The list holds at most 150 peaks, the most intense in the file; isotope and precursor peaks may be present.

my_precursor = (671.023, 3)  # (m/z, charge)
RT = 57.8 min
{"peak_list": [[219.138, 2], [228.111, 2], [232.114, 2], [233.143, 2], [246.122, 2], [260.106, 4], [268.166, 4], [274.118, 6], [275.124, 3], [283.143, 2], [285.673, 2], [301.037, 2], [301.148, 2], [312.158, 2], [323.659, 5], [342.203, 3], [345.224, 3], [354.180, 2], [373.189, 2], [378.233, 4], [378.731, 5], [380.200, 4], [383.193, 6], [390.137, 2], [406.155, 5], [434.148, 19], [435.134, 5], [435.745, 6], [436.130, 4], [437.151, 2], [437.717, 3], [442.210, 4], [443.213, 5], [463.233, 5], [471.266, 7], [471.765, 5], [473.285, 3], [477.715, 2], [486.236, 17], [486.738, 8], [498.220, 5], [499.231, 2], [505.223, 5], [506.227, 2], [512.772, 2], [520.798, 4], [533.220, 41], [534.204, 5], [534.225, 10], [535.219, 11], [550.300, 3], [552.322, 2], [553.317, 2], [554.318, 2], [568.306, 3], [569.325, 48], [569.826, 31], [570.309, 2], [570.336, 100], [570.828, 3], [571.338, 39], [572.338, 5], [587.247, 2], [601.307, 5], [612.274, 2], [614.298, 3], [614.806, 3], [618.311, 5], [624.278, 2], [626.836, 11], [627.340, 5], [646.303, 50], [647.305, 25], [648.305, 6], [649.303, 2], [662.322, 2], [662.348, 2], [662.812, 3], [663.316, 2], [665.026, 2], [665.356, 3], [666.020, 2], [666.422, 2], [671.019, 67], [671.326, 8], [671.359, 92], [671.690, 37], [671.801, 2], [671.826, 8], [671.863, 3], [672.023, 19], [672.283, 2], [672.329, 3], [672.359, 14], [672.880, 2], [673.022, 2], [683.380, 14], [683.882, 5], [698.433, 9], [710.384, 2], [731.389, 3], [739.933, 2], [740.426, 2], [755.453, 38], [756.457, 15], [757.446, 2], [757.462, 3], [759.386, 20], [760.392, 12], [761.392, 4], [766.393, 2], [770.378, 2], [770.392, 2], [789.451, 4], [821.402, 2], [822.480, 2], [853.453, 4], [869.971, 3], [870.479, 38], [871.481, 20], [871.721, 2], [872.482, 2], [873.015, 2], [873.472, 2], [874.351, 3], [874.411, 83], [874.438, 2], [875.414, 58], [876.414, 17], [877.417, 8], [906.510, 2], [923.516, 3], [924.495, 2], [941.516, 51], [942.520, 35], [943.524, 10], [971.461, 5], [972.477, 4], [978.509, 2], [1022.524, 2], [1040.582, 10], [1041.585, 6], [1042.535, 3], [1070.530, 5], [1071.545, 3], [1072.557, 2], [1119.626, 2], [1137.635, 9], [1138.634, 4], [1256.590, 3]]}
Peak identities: none made
Proposed sequence: not identified
Measured neutral mass: 2010.047 Da

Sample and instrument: Organism of origin: Adineta vaga. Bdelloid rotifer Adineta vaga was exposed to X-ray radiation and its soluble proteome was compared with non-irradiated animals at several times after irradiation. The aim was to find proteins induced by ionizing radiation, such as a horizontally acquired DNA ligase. The digest was prepared with trypsin. Note that the instrument was timsTOF Pro.